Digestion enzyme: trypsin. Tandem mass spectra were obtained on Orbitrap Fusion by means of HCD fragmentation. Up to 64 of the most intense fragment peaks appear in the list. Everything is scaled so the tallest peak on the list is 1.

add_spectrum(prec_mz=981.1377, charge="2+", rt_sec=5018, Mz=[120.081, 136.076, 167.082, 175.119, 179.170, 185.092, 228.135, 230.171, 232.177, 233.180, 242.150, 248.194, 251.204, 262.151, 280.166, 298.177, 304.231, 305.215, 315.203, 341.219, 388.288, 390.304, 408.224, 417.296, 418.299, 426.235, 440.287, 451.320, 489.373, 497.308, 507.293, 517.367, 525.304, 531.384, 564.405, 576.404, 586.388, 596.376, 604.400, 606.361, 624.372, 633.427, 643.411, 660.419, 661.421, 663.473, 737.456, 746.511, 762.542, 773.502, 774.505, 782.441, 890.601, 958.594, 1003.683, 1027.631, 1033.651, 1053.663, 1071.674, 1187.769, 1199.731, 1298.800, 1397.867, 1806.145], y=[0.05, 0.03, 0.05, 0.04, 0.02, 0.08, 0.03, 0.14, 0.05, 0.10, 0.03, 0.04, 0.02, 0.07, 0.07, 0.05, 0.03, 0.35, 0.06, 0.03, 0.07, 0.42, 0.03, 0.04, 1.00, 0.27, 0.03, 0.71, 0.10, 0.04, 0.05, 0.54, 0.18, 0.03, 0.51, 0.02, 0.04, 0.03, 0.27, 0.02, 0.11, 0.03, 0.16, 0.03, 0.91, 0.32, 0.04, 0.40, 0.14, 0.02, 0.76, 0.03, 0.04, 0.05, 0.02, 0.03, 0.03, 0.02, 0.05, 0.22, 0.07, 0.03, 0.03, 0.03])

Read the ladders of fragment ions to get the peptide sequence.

The precursor ion at m/z 981.1377 carries charge 2+, so its neutral mass is 1960.261 Da.

The y series is read from the C-terminus and starts from water plus a proton (19.018):
y1 451.320: +432.302 = K(+304.21)
y2 564.405: +113.085 = L/I
y3 663.473: +99.068 = V
y4 762.542: +99.069 = V
y5 890.601: +128.059 = Q
y6 1003.683: +113.082 = L/I
y8 1187.769: +184.086 = a gap (could be P + S, in either order)
Step from the final y ion to the whole peptide (MH+): 773.50 = a stretch that the mass alone does not identify

b series | from N-terminus | start H+ (1.007):
b1 418.299: +417.292 = L/I with the terminal +304.21
b2 517.367: +99.068 = V
b3 604.400: +87.033 = S
b4 661.421: +57.021 = G
b5 774.505: +113.084 = L/I
b7 958.594: +184.089 = a gap (could be P + S, in either order)
b8 1071.674: +113.080 = L/I
b9 1199.731: +128.057 = Q
b10 1298.800: +99.069 = V
b11 1397.867: +99.067 = V
Remainder from the last b ion to MH+ minus water: 545.39 = a gap (could be K(+304.21) + L/I, in either order)

What the steps support is (tmtpro)-LVSGL[184.089]LQVVLK(tmtpro); they leave the rest open. Leu and Ile weigh the same, so both are written L.

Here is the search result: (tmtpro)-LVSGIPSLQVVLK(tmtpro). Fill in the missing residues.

184.089: PS, 184.085 by calculation
Whole peptide: calculated 1960.258 Da, measured 1960.261.

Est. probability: 99%
Fragment assignments:
167.082 → PS-H2O internal
185.092 → PS internal
228.135 → QV internal
242.150 → LQ internal
280.166 → IPS-H2O internal
298.177 → IPS internal
305.215 → whole tag
341.219 → LQV internal
390.304 → a1
418.299 → b1
426.235 → PSLQ internal
440.287 → LQVV internal
451.320 → y1
489.373 → a2
517.367 → b2
525.304 → PSLQV internal
564.405 → y2
576.404 → a3
586.388 → b3-H2O
604.400 → b3
624.372 → PSLQVV internal
633.427 → a4
643.411 → b4-H2O
661.421 → b4
663.473 → y3
746.511 → a5
762.542 → y4
774.505 → b5
890.601 → y5
958.594 → b7
1003.683 → y6
1053.663 → b8-H2O
1071.674 → b8
1187.769 → y8
1199.731 → b9
1298.800 → b10
1397.867 → b11